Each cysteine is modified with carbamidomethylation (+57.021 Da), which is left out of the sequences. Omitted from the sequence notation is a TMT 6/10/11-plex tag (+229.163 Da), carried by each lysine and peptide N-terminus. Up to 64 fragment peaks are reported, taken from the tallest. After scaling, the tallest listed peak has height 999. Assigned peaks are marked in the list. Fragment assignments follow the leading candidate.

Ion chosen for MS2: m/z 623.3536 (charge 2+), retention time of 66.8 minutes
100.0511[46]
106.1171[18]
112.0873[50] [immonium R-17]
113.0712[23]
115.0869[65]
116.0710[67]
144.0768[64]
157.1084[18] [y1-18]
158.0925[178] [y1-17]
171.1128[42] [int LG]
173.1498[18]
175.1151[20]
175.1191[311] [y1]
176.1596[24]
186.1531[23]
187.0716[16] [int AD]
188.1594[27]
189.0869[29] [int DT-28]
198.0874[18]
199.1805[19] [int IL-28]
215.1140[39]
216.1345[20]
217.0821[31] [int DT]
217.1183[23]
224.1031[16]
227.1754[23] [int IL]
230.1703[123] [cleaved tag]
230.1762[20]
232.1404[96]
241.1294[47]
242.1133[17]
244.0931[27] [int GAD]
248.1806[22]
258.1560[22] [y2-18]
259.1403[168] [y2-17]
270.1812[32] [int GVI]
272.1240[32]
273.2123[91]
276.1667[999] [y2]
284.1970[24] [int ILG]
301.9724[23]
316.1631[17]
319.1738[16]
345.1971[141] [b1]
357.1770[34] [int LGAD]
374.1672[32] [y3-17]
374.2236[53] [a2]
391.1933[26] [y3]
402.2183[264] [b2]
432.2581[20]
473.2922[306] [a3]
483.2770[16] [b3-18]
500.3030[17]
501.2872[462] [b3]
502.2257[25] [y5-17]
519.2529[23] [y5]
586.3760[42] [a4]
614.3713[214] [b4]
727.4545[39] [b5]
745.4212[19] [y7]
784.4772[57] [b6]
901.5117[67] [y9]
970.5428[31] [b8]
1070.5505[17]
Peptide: DGVILGADTR
ID confidence: almost certain, 99%
PTMs: only the fixed ones
Formula: C50[13C]4H93N14[15N]O18
Calculated monoisotopic mass: 1244.6928 Da
Mass error: -0.1 ppm
Matched intensity: 81%
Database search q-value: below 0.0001

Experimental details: Sample: Drosophila melanogaster. Sample conditions: material: whole embryos; time: 3-5 h after egg laying (post-MZT); extract: iPOND streptavidin pull-down of EdU-labelled nascent chromatin; multiplexed conditions: EdU pulse and thymidine chase replicates. The proteins were cleaved with trypsin. Ion dissociation was performed by HCD.